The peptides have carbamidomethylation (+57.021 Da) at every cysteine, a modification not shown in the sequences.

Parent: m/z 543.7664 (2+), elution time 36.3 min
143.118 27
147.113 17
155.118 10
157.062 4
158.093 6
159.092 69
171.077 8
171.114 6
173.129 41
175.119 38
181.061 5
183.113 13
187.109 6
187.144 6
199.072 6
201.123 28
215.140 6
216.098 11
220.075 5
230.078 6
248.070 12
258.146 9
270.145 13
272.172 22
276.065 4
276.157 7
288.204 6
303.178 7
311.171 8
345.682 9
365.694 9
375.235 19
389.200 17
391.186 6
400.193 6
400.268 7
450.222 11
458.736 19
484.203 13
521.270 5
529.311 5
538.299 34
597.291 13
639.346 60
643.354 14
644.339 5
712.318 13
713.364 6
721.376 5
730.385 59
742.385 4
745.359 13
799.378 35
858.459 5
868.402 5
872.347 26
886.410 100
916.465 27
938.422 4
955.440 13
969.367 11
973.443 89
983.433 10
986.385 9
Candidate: LSSCTYSIR (confidence 0.99)
Modifications: only the fixed ones | Molecular formula: C45H75N13O16S | Calculated mass: 1085.5175 Da | Mass error: +0.6 ppm | Matched intensity: 49% | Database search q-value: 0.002 | From protein: Mannan-binding lectin serine protease 2 (Masp2, Q91WP0) | Location: 208-216 | Protein's organism: Mus musculus | Measured neutral mass: 1085.518 Da | Stretches of unproven order: none
Annotated peaks: y1 (175.12), y2 (288.20), y3 (375.24), y4 (538.30), y5 (639.35), y6 (799.38), y6++ (400.19), y7 (886.41), y8 (973.44), b2 (201.12), y1-NH3 (158.09), y4-NH3 (521.27), y5-H2O++ (311.17), y6-H2O++ (391.19), y7-H2O (868.40), y8-H2O (955.44), b2-H2O (183.11), b3-H2O (270.15), a2 (173.13), internal-SC-CO (220.08), internal-SC (248.07)

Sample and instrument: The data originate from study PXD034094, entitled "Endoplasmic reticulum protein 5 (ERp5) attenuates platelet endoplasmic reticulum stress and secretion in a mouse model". Sample species: Mus musculus. Conditions of this sample: genotype: wild type; material: platelet releasate; treatment: thrombin 0.5 U/ml; time: 5 min; sex: male. Protease used: trypsin. Which instrument and fragmentation? Q Exactive HF and HCD.